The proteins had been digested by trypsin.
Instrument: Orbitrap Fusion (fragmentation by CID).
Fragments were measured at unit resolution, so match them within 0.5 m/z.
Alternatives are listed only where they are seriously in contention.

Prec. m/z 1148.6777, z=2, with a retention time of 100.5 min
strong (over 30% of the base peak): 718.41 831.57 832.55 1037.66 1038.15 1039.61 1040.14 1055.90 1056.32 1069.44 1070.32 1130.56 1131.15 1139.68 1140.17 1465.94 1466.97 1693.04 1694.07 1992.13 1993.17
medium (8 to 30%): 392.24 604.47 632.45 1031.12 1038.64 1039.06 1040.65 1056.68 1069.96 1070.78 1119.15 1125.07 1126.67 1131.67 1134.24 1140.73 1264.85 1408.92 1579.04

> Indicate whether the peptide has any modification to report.
Yes. Reportable: an iTRAQ 8-plex tag on the N-terminus and an iTRAQ 8-plex tag on K9.

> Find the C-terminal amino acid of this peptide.
Residue: arginine (R).

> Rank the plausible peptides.
[iTRAQ8plex]-SLVNLGGSK[iTRAQ8plex]SISISVAR
How sure: 99%
Other possibilities: nothing close

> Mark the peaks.
b1 at 392.24 | b3 at 604.47 | y6 at 632.45 | b4 at 718.41 | b5 at 831.57 | y8 at 832.55 | precursor-H2O++ at 1140.17 | y9 at 1264.85 | y11 at 1408.92 | y12 at 1465.94 | y12 isotope at 1466.97 | y13 at 1579.04 | y14 at 1693.04 | y14 isotope at 1694.07

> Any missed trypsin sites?
1, after K9.

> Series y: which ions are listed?
y6, y8, y9, y11, y12, y13 and y14.

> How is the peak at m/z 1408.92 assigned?
m/z 1408.92 is due to y11, that is, the last 11 residues (GSKSISISVAR), charge 1+.

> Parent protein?
Keratin, type II cytoskeletal 1 (KRT1, P04264, Homo sapiens), residues 66 to 82.